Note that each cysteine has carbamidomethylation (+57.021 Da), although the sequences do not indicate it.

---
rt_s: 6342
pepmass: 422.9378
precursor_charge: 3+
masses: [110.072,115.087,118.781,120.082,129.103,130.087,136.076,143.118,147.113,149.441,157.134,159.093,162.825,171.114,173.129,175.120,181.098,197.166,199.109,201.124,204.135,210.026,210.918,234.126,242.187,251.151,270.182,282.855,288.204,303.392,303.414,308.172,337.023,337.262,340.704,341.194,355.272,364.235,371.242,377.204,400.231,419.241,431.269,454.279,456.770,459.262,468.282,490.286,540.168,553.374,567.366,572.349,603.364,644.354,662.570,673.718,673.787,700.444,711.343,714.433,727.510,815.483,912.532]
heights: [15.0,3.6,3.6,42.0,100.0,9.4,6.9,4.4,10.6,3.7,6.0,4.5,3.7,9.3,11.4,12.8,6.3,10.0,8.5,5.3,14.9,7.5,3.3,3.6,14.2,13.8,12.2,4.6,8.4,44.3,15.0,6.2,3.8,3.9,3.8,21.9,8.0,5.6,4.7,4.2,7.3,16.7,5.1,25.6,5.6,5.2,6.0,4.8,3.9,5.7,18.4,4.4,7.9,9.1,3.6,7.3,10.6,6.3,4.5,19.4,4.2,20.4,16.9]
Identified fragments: 129.103 = y1-H2O, 120.082 = Imm-F, 454.279 = y4, 341.194 = y3, 815.483 = y7, 714.433 = y6, 567.366 = y5, 912.532 = y8, 110.072 = Imm-H, 204.135 = y2, 242.187 = b2, 147.113 = y1, 130.087 = y1-NH3, 355.272 = b3, 700.444 = b6, 308.172 = int(LHG), 553.374 = b5, 364.235 = int(ILH), 456.770 = y8^2+, 459.262 = int(IPTF), 572.349 = int(PTFIL), 337.262 = b3-H2O
Top hit: IKIPTFILHGK (very strong, 99%)
Modified residues: none
Molecular formula: C62H103N15O13
Calculated mass: 1265.7860 Da
Intensity explained: 54%
Backbone bonds with an ion: 9 of 10
Residues the ladder does not order: I1-K2

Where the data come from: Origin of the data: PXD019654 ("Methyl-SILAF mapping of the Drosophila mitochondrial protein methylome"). Sample source (organism): Drosophila melanogaster. Protein digestion was performed with trypsin. Fragmentation | HCD.